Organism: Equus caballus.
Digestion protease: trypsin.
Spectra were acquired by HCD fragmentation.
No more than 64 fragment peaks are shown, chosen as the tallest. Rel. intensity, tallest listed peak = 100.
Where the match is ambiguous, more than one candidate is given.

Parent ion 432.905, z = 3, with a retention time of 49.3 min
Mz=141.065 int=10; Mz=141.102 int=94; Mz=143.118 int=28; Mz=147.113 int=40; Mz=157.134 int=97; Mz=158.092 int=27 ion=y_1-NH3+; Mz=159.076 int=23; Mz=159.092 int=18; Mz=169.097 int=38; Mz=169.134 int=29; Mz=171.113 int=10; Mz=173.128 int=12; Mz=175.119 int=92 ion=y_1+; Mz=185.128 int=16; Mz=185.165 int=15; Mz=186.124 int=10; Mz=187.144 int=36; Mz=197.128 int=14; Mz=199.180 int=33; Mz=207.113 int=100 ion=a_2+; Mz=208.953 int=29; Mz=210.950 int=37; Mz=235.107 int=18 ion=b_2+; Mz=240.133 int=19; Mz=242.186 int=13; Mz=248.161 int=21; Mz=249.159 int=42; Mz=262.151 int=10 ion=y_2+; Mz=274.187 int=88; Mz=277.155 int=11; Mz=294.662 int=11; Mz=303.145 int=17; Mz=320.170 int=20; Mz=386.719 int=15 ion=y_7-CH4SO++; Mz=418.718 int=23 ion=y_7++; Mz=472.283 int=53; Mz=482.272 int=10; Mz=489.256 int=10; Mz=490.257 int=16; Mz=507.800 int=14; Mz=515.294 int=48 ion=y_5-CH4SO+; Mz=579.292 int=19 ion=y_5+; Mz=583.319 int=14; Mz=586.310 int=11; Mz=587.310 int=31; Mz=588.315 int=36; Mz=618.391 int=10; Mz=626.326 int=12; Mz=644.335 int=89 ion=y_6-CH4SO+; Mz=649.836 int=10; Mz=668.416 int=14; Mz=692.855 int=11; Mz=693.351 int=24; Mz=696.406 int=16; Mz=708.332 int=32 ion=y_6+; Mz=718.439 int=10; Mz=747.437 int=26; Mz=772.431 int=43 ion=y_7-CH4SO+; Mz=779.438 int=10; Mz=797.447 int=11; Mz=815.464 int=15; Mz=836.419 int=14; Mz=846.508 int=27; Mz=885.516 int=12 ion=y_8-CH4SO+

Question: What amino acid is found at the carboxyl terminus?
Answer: Arginine, symbol R.

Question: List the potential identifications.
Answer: AYLLKEGM(ox)LSR
Est. probability: 0.99

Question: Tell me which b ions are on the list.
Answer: b2.

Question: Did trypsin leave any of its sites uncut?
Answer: 1 missed, following K5.

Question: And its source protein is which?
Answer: Amine oxidase (LOC100147151, F7CWC8), residues 211 to 221.